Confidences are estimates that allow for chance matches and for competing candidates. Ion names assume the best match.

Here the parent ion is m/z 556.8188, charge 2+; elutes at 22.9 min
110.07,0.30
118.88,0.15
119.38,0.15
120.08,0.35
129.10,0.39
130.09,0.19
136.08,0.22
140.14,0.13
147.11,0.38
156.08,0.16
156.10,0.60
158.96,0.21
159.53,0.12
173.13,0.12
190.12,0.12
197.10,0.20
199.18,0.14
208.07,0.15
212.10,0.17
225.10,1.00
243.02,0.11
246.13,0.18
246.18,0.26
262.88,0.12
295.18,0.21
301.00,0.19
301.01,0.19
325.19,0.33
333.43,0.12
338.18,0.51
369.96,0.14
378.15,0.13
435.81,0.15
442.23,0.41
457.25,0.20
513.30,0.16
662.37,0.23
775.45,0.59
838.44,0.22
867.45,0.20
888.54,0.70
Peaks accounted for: y1 +K = 147.11, y2 +V = 246.18, y5 +TK[+72.0211]D = 662.37, y6 +L = 775.45, y7 +L = 888.54, y8^2 +H = 513.30, b2 +SH = 225.10, b3 +L = 338.18, b7 = 867.45, y1-H2O = 129.10, y1-NH3 = 130.09, a2 = 197.10, imm(H) = 110.07
Sequences that fit: {"SHLLTK[+72.0211]DVK": "fairly high"}
PTMs: lactylation on K6; Monoisotopic mass: 1111.6237 Da; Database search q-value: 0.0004

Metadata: Sample organism: Frankliniella sp. BIOUG14947-G11. Sample details: material: whole insect; extract: anti-lactyllysine immunoaffinity enrichment. Protease used: trypsin. Instrument: Q Exactive HF (fragmentation by HCD).